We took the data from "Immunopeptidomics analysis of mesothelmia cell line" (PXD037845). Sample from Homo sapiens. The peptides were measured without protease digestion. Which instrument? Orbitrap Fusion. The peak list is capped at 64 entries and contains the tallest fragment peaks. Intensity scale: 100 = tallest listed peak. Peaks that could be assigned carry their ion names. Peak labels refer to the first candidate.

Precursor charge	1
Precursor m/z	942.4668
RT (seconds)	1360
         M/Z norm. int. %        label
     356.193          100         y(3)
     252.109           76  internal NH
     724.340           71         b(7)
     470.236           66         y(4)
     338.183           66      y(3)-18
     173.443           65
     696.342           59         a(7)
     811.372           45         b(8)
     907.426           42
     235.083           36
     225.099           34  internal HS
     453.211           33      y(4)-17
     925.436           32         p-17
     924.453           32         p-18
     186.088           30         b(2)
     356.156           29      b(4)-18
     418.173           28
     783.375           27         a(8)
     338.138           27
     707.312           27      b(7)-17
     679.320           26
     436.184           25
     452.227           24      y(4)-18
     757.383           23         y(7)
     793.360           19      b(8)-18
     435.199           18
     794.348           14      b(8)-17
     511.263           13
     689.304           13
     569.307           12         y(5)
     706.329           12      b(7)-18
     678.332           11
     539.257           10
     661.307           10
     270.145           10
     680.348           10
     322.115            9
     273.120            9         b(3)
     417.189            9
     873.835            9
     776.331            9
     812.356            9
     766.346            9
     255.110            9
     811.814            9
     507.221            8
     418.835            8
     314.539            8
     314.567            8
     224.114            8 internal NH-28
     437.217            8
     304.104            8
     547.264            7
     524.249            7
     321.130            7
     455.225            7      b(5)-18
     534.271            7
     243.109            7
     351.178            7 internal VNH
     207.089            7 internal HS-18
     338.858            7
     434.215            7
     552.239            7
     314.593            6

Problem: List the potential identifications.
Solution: GQSTVNHSL (near certain, 99%)

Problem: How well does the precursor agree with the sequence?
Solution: Expected m/z 942.4639; deviation +3.0 ppm.

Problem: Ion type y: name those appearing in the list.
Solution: y3, y4, y5 and y7.

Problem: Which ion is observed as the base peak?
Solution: That peak, m/z 356.193, is y(3): the last 3 residues (HSL), charge 1+.

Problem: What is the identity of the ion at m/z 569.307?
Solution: The ion at m/z 569.307 is y(5), corresponding to the last 5 residues (VNHSL), charge 1+.